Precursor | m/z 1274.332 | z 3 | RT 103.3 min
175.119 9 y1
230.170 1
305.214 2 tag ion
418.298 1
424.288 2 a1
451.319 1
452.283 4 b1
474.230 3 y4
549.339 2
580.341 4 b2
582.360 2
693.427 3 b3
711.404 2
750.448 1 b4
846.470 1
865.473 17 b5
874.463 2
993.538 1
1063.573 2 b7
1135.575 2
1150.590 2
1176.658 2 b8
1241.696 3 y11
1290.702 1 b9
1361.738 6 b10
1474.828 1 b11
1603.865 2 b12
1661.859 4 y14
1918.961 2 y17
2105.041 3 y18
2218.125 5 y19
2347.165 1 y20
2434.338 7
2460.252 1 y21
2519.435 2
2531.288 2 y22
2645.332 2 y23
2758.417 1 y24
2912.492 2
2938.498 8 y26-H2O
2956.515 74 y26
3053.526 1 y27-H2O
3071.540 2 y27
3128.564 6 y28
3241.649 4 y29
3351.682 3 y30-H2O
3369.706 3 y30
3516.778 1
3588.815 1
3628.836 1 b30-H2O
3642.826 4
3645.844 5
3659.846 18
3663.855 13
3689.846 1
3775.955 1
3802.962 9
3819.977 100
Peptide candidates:
  [TMTpro]-FQLGDPTLNALEIWGAEYQESNALLLRPSDR (confidence 99%)
Mods: a TMTpro tag on the N-terminus
Elemental formula: C165[13C]7H267N43[15N]2O53
Bonds covered: 17 of 30
Order not shown by the fragments: P6-T7, G15-E17, Y18-E20, S21-R27, P28-D30

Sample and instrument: The sample under study is from Rattus norvegicus. Experimental condition: material: hippocampus; time: aged (70 weeks old at start); tmt mix: ethanol gavage and water gavage rats; fraction: 6. Protein cleavage by trypsin. MS instrument: Q Exactive HF.